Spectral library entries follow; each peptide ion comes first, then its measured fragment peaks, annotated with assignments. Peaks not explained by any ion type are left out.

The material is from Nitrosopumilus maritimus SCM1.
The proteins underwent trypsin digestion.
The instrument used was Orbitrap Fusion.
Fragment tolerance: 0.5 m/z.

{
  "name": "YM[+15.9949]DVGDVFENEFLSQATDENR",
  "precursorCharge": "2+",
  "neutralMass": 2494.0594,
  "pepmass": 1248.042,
  "Mz": [175.25, 289.23, 311.12, 418.18, 426.22, 497.15, 525.27, 533.20, 634.35, 679.23, 697.31, 705.33, 833.44, 834.42, 920.47, 921.42, 1033.52, 1180.64, 1309.70, 1310.74, 1423.72, 1699.76],
  "I": [15, 15, 22, 21, 55, 17, 21, 26, 27, 12, 14, 33, 23, 15, 100, 38, 32, 13, 18, 13, 19, 22],
  "assignment": ["y1", "y2", "b2", "y3", "b3", "a4", "b4", "y4", "y5", "b6-H2O", "b6", "y6", "y7", "y7 M+1", "y8", "y8 M+1", "y9", "y10", "y11", "y11 M+1", "y12", "y14"]
}
Posterior probability: 0.99

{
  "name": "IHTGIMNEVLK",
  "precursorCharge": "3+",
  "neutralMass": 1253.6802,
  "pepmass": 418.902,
  "Mz": [129.10, 147.11, 251.19, 260.24, 324.17, 359.34, 409.29, 410.31, 488.34, 522.33, 523.35, 602.43, 603.41, 733.47],
  "I": [57, 71, 67, 67, 24, 42, 100, 24, 25, 96, 31, 80, 23, 20],
  "assignment": ["y1-H2O", "y1", "b2", "y2", "a3", "y3", "b4", "b4 M+1", "y4", "b5", "b5 M+1", "y5", "y5 M+1", "y6"]
}
Posterior probability: 0.99

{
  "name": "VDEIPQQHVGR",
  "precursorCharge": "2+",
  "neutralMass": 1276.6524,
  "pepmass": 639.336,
  "Mz": [187.10, 197.15, 215.17, 232.14, 331.37, 344.20, 411.24, 429.26, 457.35, 467.78, 468.31, 596.34, 724.42, 804.42, 821.47, 822.49, 934.61, 1063.57],
  "I": [3, 3, 27, 5, 3, 43, 36, 4, 4, 6, 6, 6, 3, 6, 100, 43, 4, 3],
  "assignment": ["a2", "b2-H2O", "b2", "y2", "y3", "b3", "y7²⁺", "a4", "b4", "y8²⁺", "y4", "y5", "y6", "y7-NH3", "y7", "y7 M+1", "y8", "y9"]
}
Posterior probability: 0.99